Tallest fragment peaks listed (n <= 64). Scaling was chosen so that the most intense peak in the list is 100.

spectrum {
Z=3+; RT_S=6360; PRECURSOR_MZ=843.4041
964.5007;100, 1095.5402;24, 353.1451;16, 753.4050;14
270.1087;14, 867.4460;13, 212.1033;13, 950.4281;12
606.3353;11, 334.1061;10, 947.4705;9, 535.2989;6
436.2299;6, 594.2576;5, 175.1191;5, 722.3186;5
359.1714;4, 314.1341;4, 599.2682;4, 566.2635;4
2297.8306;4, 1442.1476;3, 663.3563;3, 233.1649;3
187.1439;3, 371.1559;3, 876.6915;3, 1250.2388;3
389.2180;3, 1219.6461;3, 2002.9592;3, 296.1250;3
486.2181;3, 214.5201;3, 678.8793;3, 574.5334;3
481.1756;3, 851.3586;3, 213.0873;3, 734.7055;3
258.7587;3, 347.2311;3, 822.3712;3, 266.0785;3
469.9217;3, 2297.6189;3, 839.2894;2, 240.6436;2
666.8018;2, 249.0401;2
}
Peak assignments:
mz,ion
175.12,y_1
436.23,y_3
535.30,y_4
606.34,y_5
753.41,y_6
867.45,y_7
964.50,y_8
1095.54,y_9
334.11,b_3
481.18,b_4
594.26,b_5
722.32,b_6
851.36,b_7
950.43,b_8
947.47,y_8-NH3
270.11,b_3-CH4SO
566.26,a_5
212.10,internal PN
213.09,internal PD
296.13,internal PDT-H2O
314.13,internal PDT
359.17,internal PNF
371.16,internal GPDT
389.22,internal FLQ
Sequence: AM[Oxidation]DFLQEVGPDTLMPNFAVNFR
Assignment confidence: near certain
Molecular formula: C113H170N28O34S2
Calculated mass: 2527.1876 Da
Mass error: +1.1 ppm
Backbone bonds with an ion: 14 of 21
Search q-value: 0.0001
Order taken from the database: A1-D3, G9-L13, N20-F21

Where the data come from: The peptides come from proteins digested with trypsin. Spectra from Q Exactive.